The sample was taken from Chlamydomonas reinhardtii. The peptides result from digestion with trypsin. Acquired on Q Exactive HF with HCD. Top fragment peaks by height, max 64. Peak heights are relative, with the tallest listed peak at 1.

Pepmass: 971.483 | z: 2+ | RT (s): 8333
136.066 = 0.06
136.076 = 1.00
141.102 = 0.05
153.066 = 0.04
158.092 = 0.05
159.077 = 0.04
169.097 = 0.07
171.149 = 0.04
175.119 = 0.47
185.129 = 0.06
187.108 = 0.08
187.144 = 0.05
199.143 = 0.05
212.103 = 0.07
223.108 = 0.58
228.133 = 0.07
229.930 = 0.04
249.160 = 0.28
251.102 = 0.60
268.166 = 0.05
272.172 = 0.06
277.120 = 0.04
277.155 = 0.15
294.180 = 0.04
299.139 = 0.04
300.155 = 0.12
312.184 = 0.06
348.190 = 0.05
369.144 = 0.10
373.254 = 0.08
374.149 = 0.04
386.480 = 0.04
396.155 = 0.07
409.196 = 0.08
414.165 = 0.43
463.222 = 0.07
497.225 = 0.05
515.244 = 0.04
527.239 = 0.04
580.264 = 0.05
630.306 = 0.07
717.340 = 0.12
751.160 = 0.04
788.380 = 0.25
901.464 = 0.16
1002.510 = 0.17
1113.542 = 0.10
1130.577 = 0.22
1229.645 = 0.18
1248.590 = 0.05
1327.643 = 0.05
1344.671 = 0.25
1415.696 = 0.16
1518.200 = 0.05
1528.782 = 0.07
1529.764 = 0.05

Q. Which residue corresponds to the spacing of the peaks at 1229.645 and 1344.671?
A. The spacing of 115.026 matches aspartate (D), whose residue mass is 115.027.

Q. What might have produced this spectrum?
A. SYYLADVQTIASGFNHR [99%]

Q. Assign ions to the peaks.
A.
mz,ion
136.076,Y immonium
158.092,y1-NH3
159.077,int. AS
175.119,y1
185.129,int. LA
223.108,a2
228.133,int. VQ
249.160,int. YL-CO
251.102,b2
277.155,int. YL
300.155,int. LAD
348.190,int. YLA
396.155,b3-H2O
409.196,y3-NH3
414.165,b3
463.222,int. YLAD
630.306,y5
717.340,y6
788.380,y7
901.464,y8
1002.510,y9
1113.542,y10-NH3
1130.577,y10
1229.645,y11
1327.643,y12-NH3
1344.671,y12
1415.696,y13
1528.782,y14